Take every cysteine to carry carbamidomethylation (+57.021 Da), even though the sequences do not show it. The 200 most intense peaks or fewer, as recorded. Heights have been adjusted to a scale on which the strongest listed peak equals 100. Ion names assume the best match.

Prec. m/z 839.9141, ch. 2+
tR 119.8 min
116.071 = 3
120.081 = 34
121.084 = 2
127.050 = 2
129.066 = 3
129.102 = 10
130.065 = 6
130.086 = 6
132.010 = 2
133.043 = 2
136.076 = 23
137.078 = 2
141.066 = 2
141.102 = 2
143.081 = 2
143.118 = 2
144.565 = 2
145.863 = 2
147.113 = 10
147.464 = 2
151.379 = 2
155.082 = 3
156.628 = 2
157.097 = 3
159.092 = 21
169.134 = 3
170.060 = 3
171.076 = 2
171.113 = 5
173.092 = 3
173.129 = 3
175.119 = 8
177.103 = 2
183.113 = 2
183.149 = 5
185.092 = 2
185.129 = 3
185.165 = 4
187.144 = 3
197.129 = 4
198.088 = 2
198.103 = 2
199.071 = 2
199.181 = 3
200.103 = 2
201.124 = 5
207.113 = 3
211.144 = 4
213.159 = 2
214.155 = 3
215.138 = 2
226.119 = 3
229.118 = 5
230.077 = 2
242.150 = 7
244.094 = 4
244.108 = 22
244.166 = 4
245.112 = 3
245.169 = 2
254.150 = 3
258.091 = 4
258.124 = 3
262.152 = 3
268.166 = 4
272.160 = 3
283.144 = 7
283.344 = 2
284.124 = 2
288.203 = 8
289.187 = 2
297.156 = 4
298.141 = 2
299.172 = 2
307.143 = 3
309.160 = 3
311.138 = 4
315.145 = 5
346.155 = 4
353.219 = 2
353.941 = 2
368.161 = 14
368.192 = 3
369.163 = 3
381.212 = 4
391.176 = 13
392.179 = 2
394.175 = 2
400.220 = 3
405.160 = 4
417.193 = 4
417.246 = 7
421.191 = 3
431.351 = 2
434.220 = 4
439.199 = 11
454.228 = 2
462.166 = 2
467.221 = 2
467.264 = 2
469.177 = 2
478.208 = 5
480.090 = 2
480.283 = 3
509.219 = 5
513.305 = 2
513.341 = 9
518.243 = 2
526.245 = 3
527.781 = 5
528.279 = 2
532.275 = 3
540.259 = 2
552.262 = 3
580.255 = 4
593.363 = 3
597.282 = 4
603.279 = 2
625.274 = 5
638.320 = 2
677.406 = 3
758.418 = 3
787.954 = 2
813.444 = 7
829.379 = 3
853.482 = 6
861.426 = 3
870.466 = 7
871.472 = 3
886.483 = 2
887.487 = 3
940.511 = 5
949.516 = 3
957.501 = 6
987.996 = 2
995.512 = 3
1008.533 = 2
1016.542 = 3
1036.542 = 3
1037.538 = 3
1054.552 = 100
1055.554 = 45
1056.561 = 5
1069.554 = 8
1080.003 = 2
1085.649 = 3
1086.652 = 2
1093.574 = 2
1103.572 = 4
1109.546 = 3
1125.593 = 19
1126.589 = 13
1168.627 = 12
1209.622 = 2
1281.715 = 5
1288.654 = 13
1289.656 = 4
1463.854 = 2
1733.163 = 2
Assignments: y1 +R (175.12); y2 +I (288.20); y3 +E (417.25); y4 +D (532.28); y7 +PAL (813.44); y8 +G (870.47); y9 +S (957.50); y10 +P (1054.55); y10++ (527.78); y11 +A (1125.59); y12 +Y (1288.65); b2 +WG (244.11); b3 +F (391.18); b5 +YA (625.27); y3-NH3 (400.22); y10-H2O (1036.54); a5 (597.28); int GP (155.08); int PS-CO (157.10); int PS (185.09); int AL (185.13); int LD-CO (201.12); int GPA (226.12); int LD (229.12); int FY-CO (283.14); int FY (311.14); int GFY (368.16); int GFYA (439.20); imm F (120.08); imm Y (136.08); imm W (159.09); imm F iso1 (121.08); imm Y iso1 (137.08); b2 iso1 (245.11); int GFY iso1 (369.16); b3 iso1 (392.18); y10++ iso1 (528.28); y8 iso1 (871.47); y10-H2O iso1 (1037.54); y10 iso1 (1055.55); y10 iso2 (1056.56); y11 iso1 (1126.59); y12 iso1 (1289.66)
Best candidate: WGFYAPSGPALDEIR
Reliability: 0.99
Precursor error: -0.9 ppm
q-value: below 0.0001
Protein match: NAD(P)H oxidoreductase RTN4IP1, mitochondrial (rtn4ip1, A0A8P4G9T6)
Location: 336-350
Observed mass: 1677.814 Da

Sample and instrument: The sample analysed here came from Dicentrarchus labrax. European seabass juveniles were fed plant-based diets with four dietary methionine levels (0.77%, 1%, 1.36% and 1.66% w/w; 1% is the reference diet) for 85 days in triplicate tanks. Liver proteomes of three fish per tank (nine per diet) were compared by label-free shotgun proteomics to assess the hepatic response to methionine supplementation. The peptides result from digestion with trypsin. The spectra were recorded on Q Exactive.